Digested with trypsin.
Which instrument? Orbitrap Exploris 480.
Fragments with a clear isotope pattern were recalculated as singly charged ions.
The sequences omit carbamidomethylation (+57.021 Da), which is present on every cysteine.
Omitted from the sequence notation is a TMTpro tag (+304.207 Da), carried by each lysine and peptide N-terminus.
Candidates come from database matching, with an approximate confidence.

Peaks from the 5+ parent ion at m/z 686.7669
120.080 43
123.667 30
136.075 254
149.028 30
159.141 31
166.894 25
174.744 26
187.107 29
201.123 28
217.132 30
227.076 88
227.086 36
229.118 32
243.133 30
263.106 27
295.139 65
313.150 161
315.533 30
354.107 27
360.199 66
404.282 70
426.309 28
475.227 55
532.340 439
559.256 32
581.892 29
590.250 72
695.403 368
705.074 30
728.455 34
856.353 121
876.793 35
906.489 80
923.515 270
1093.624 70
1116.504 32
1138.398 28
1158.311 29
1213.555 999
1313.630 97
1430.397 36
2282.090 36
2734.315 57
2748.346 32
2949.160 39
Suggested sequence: VQYIDVAPSQIVSAAASLVPFLEHDDANR
Estimated probability: 90%
Not ruled out: none close
Mods: only the fixed ones; Formula: C147[13C]7H242N38[15N]2O48; Calculated monoisotopic mass: 3428.7901 Da; Error: +2.3 ppm; Share of listed intensity explained: 78%; Backbone bonds with an ion: 11 of 28; Order not fixed by the main ion series: I4-D5, V6-A7, P8-V19, F21-L22, E23-H24, A27-R29
Peak assignments:
| m/z | ion |
|---|---|
| 360.199 | y3 |
| 475.227 | y4 |
| 590.250 | y5 |
| 856.353 | y7 |
| 1116.504 | y9 |
| 1213.555 | y10 |
| 404.282 | b1 |
| 532.340 | b2 |
| 695.403 | b3 |
| 923.515 | b5 |
| 1093.624 | b7 |
| 906.489 | b5-NH3 |
| 187.107 | int VS |
| 201.123 | int SL |
| 229.118 | int ID |
| 243.133 | int LE |
| 295.139 | int PSQ-H2O |
| 313.150 | int PSQ |
| 120.080 | Imm-F |
| 136.075 | Imm-Y |